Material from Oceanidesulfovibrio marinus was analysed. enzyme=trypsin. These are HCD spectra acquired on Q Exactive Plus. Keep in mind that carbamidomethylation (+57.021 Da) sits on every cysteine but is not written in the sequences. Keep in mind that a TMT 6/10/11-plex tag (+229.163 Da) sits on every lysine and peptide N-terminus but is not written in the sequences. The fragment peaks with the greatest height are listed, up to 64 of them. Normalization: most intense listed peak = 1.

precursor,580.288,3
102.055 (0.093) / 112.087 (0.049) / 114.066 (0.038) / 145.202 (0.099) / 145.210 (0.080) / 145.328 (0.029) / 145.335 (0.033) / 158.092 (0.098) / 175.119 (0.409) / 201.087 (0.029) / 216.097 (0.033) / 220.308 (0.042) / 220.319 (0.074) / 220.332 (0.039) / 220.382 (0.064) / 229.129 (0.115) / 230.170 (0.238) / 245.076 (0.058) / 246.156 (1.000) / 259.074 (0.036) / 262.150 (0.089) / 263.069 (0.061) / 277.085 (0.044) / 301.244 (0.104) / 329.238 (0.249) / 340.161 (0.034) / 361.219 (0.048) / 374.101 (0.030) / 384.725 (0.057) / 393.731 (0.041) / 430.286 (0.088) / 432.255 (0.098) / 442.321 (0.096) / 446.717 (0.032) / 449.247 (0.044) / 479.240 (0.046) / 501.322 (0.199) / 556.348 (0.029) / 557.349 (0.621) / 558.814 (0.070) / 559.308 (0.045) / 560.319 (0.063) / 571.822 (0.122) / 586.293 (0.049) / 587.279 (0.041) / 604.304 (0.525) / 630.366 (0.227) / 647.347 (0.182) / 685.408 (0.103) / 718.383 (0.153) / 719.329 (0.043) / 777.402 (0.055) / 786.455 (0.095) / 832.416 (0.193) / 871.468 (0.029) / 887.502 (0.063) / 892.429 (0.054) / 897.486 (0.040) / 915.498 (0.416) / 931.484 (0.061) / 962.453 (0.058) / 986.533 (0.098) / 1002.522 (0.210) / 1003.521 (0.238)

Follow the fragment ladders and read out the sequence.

The uncharged mass of the precursor at m/z 580.288 (3+) is 1737.842 Da.

y series from the C-terminal end, starting value H2O + H+ (19.018):
y1 175.119: +156.101 = R
y2 262.150: +87.031 = S
y3 361.219: +99.069 = V
y4 432.255: +71.036 = A
y5 560.319: +128.064 = Q
y6 647.347: +87.028 = S
y7 718.383: +71.036 = A
y9 962.453: +244.070 = a gap that could be D + E, or M(+15.99) + P
Spacing between the final y ion and MH+: 776.40 = residues left unassigned

b series, read from the N-terminus, starting from a proton (1.007):
b2 430.286: +429.279 = a gap that could be L/I + S, or T + V, after taking off the terminal +229.16
b3 501.322: +71.036 = A
b4 630.366: +129.044 = E
b5 777.402: +147.036 = M(+15.99)
b6 892.429: +115.027 = D

The complement of y 718.383 lies 129.04 from b 892.429: E

Putting the steps together: [gap 429.279]AEM[+15.9949]DEASQAVSR. This is not a full sequence.

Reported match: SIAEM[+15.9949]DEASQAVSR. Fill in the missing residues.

[+229.1629]-SI accounts for the 429.279 gap (calc. 429.279).
Total: 1737.841 Da calculated, 1737.842 Da from the precursor.

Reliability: 0.99
Identified fragments:
imm. E	102.055
imm. R-NH3	112.087
y1-NH3	158.092
y1	175.119
cleaved tag	230.170
y2	262.150
y3	361.219
b2	430.286
y4	432.255
b3	501.322
y5	560.319
b4	630.366
y6	647.347
y7	718.383
b5	777.402
b6	892.429
y9	962.453
Apparently also in the isolation window: VLDQTEAR/2 at m/z 580.83, with y2 246.156, b2 442.321, b3 557.349, y5 604.304, b4 685.408, y6 719.329, b5 786.455, y7 832.416, b6 915.498, b7 986.533